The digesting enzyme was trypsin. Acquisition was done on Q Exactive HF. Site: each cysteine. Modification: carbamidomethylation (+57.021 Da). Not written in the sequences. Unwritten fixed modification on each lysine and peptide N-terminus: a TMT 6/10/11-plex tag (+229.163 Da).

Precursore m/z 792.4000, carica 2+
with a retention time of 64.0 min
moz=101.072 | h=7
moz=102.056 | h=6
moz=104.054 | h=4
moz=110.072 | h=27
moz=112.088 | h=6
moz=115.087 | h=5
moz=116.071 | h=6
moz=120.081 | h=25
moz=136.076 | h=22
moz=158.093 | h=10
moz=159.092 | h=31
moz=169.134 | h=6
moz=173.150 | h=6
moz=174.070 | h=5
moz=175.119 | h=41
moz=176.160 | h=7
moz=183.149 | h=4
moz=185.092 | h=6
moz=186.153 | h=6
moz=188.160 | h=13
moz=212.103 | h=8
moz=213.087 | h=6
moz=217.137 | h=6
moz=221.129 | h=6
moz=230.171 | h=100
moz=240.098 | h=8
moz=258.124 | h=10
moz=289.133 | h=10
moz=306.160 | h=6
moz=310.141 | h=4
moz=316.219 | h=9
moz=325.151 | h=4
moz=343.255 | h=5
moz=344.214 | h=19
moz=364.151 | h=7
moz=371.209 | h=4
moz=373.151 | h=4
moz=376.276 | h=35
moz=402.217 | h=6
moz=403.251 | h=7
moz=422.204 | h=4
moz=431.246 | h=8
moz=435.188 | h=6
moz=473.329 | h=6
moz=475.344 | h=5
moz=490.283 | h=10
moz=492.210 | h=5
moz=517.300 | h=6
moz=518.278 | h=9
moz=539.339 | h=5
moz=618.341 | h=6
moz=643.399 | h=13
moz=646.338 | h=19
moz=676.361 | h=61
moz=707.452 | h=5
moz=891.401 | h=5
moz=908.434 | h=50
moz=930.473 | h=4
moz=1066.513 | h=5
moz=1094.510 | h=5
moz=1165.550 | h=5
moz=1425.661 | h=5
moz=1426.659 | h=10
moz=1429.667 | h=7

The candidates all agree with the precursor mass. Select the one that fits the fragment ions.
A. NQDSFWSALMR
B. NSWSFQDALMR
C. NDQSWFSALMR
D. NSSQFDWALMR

It's D: NSSQFDWALMR.

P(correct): 99%
Explained peaks:
230.171 → intact tag
676.361 → y5
908.434 → b6
175.119 → y1
159.092 → immonium W
120.081 → immonium F
344.214 → b1
646.338 → b4
289.133 → y2-NH3
258.124 → int. WA
158.093 → y1-NH3
490.283 → y4
316.219 → a1
518.278 → b3
431.246 → b2
101.072 → immonium Q
403.251 → a2
402.217 → y3-NH3
306.160 → y2
112.088 → immonium R-NH3
618.341 → a4
1094.510 → b7
1165.550 → b8
1066.513 → y8
891.401 → b6-NH3
371.209 → int. WAL
104.054 → immonium M
373.151 → int. DWA